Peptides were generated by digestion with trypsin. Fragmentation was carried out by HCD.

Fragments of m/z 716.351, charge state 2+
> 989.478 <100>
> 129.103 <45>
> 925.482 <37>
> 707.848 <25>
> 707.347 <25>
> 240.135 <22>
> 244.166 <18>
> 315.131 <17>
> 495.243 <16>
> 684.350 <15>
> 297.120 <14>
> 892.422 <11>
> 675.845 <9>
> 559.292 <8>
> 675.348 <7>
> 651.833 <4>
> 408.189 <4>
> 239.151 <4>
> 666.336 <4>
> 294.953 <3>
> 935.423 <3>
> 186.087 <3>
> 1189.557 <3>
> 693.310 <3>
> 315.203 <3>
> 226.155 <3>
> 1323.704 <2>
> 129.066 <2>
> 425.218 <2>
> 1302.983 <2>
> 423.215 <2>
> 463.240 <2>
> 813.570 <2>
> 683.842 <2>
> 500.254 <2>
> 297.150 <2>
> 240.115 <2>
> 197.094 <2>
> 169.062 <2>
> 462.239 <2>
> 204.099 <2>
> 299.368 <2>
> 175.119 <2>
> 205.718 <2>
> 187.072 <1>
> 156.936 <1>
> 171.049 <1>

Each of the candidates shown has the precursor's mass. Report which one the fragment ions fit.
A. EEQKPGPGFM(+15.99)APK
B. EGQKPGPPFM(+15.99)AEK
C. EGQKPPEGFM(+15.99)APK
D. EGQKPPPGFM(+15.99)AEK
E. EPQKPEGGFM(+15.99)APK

C fits best. Matched ions (b and y): 5 for A, 7 for B, 11 for C, 7 for D and 5 for E.

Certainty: confident
Fragment ions:
y1-H2O	129.103
b2-H2O	169.062
int GQ	186.087
b2	187.072
y2-H2O	226.155
y2	244.166
b3-H2O	297.120
b3	315.131
y3	315.203
b4-H2O	425.218
y4	462.239
y9++	495.243
y10++	559.292
y12++	651.833
y6	666.336
prec-CH4SO++	684.350
prec-H2O++	707.347
prec-H2O++ isotope	707.848
y8	892.422
y9-CH4SO	925.482
y9	989.478